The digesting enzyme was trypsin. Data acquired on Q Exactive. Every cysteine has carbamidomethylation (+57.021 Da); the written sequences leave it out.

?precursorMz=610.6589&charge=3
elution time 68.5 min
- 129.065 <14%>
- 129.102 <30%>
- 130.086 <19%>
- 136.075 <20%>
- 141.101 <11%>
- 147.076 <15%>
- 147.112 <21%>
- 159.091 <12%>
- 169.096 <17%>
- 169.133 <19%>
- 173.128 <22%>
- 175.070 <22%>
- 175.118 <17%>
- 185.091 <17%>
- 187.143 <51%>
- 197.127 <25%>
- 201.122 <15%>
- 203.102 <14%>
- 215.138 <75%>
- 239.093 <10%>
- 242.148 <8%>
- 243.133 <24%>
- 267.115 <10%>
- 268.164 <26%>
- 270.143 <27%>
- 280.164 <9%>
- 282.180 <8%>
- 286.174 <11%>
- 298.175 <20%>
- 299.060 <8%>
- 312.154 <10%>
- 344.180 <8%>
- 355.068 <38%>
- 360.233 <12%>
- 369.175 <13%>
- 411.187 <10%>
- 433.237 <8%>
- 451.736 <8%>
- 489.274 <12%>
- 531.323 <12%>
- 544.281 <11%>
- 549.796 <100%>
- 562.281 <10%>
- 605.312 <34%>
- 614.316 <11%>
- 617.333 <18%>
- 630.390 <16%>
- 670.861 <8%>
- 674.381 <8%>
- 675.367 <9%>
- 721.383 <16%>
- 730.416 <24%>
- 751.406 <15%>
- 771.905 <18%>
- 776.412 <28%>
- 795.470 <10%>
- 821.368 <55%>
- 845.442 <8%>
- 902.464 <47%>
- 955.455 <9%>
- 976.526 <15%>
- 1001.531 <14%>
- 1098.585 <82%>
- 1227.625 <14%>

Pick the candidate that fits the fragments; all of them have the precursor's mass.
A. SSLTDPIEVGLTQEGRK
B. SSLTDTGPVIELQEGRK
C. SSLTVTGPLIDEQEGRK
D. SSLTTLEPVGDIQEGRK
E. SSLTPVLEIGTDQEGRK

D, sequence SSLTTLEPVGDIQEGRK. Counting the matched b and y ions gives 7 for A, 8 for B, 8 for C, 17 for D and 8 for E.

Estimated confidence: 0.99
Peaks accounted for: 549.796 y10^2+, 1098.585 y10, 215.138 LT internal, 187.143 LT-CO internal, 902.464 y8, 605.312 y11-H2O^2+, 129.102 y1-H2O, 270.143 b3-H2O, 197.127 PV internal, 243.133 LE internal, 730.416 y6, 173.128 SL-CO internal, 175.070 b2, 147.112 y1, 169.133 PV-CO internal, 130.086 y1-NH3, 771.905 y14^2+, 617.333 y5, 185.091 TT-H2O internal, 721.383 y13^2+, 201.122 SL internal, 147.076 a2, 1227.625 y11, 1001.531 y9, 203.102 TT internal, 369.175 PVGD internal, 489.274 y4, 360.233 y3, 614.316 y11^2+, 670.861 y12^2+, 451.736 y8^2+, 344.180 TLE internal, 242.148 IQ internal, 845.442 y7